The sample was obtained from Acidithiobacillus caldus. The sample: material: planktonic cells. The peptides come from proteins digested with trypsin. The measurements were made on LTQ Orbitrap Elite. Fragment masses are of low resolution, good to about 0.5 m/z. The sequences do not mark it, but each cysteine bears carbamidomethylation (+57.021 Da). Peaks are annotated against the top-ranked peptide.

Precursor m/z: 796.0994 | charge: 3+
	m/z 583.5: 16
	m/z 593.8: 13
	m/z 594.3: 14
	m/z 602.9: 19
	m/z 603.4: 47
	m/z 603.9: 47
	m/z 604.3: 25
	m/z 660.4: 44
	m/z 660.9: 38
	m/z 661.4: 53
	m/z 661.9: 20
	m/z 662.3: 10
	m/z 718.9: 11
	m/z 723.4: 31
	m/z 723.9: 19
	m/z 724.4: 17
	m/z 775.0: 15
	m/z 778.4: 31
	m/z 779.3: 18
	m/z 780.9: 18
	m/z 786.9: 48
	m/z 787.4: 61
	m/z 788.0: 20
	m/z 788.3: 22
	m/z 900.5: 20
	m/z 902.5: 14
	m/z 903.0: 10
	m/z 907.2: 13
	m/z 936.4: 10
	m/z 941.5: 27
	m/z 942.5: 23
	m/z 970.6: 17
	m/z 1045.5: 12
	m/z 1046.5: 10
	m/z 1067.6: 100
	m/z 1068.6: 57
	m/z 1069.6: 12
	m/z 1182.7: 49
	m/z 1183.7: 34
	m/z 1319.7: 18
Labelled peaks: 1067.6 = y(10); 1068.6 = y(10) isotope; 1182.7 = b(11); 660.4 = b(12)^2+; 1183.7 = b(11) isotope; 723.4 = y(13)^2+; 941.5 = b(9); 602.9 = y(11)^2+; 1319.7 = b(12); 780.9 = y(14)^2+; 970.6 = y(9); 583.5 = y(5); 902.5 = b(17)^2+; 593.8 = y(11)-H2O^2+
Match: VLGRVTAEDIQHPNSGEVVIPR
Reliability: fairly confident
Modifications: none; Chemical formula: C103H172N32O33; Bonds covered: 6 of 21; Protein's organism: Acidithiobacillus caldus; Measured neutral mass: 2385.276 Da; Order not shown by the fragments: V1-E8, I10-Q11, N14-E17, V18-R22